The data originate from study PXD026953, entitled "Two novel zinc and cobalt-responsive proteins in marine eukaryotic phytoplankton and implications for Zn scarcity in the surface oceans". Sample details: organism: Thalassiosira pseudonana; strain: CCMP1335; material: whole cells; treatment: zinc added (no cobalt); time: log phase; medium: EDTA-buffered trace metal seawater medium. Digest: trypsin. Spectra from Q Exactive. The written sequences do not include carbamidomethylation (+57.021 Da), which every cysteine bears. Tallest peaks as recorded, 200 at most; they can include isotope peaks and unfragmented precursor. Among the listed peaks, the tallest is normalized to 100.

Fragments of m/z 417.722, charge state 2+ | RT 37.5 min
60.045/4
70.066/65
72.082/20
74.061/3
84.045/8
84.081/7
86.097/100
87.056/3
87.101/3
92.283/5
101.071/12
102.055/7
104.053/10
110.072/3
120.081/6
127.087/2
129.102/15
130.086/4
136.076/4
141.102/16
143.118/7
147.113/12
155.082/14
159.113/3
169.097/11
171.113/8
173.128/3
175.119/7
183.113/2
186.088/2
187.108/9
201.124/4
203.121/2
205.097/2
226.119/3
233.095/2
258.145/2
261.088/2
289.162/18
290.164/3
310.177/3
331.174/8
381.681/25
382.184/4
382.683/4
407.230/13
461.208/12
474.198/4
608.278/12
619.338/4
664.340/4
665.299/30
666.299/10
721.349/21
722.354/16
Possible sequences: {"LGQEPYK": "good"}
Calculated monoisotopic mass: 833.4283 Da
Source protein: The actin binding protein cofilin-like protein (THAPSDRAFT_4830, B8C0E9)
Stretches of unproven order: Q3-E4
Annotation: [(70.066, "Imm-P"), (84.045, "Imm-E-H2O"), (84.081, "Imm-K-NH3"), (86.097, "Imm-L/I"), (87.101, "Imm-L/I isotope"), (101.071, "Imm-Q"), (102.055, "Imm-E"), (129.102, "y(1)-H2O"), (130.086, "y(1)-NH3"), (136.076, "Imm-Y"), (143.118, "a(2)"), (147.113, "y(1)"), (171.113, "b(2)"), (186.088, "int GQ"), (310.177, "y(2)"), (407.230, "y(3)"), (664.340, "y(5)"), (721.349, "y(6)"), (722.354, "y(6) isotope")]
Likely also present: APGFGDNR [z=2] - b(2) 169.097, y(1) 175.119, b(3) 226.119, y(2) 289.162, y(4) 461.208, y(5) 608.278, y(6) 665.299